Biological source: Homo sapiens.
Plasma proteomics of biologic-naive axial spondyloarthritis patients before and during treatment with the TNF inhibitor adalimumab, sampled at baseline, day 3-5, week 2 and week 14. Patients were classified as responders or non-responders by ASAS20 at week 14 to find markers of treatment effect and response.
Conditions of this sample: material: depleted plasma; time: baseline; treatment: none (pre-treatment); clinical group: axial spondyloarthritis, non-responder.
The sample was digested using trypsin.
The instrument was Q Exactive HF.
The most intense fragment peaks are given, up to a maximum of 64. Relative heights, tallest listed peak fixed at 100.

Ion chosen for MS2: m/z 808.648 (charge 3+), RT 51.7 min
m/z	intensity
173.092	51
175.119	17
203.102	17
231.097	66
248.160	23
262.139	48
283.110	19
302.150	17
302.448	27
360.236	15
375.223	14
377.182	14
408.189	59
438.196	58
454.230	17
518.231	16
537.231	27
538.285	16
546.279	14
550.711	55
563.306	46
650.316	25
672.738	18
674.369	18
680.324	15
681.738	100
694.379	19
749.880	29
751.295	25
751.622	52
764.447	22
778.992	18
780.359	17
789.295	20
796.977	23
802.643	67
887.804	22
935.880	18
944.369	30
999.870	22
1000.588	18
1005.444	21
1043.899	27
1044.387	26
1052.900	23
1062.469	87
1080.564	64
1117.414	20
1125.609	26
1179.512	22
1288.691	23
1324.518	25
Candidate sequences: {"ATFGC(cam)HDGYSLDGPEEIEC(cam)TK with a calcium ion in place of two protons (+37.947 Da); the site is not settled": "90%"}
Observed mass: 2422.922 Da
Assignments: y2 = 248.160 | y3 = 408.189 | y4 = 537.231 | y5 = 650.316 | y8 = 1005.444 | y9 = 1062.469 | y18++ = 1052.900 | b2 = 173.092 | b4 = 377.182 | b7 = 789.295 | b12++ = 681.738 | b16++ = 887.804 | b17++ = 944.369 | y18-H2O++ = 1043.899 | y18-NH3++ = 1044.387 | y19-H2O++ = 1117.414 | b3-H2O = 302.150 | b12-H2O++ = 672.738 | b18-H2O++ = 999.870 | parent-H2O+++ = 802.643